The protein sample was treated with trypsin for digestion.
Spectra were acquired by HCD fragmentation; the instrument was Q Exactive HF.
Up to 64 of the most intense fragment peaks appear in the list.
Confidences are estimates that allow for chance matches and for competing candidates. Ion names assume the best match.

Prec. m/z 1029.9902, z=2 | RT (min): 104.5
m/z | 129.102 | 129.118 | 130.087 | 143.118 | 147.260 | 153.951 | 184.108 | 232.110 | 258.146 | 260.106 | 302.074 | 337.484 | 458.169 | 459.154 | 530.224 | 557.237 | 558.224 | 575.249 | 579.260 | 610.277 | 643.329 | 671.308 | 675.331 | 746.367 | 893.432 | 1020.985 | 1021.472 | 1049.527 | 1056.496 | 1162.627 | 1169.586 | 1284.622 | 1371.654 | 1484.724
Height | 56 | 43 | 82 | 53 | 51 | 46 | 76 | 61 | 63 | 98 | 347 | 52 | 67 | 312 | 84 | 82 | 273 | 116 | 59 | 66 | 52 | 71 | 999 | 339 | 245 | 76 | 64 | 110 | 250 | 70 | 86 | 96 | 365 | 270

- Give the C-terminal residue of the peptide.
  Lysine, symbol K.

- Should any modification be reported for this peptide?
  No, none to report.

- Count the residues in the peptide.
  The peptide is 18 residues long.

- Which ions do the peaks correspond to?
  675.331 = y6, 1371.654 = y12, 746.367 = y7, 459.154 = b4-NH3, 558.224 = b5-NH3, 1484.724 = y13, 1056.496 = y9, 893.432 = y8, 575.249 = b5, 260.106 = b2, 1284.622 = y11, 1169.586 = y10, 130.087 = y1-NH3, 557.237 = b5-H2O, 1020.985 = prec-H2O 2+, 671.308 = b6-NH3, 458.169 = b4-H2O, 1021.472 = prec-NH3 2+, 232.110 = a2, 129.102 = y1-H2O

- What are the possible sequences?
  QMTDVLSDLYFAPTDQSK, high

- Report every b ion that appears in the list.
  b2 and b5.

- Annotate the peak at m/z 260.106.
  The ion b2 gives the peak at m/z 260.106; it corresponds to the first 2 residues (QM), charge 1+.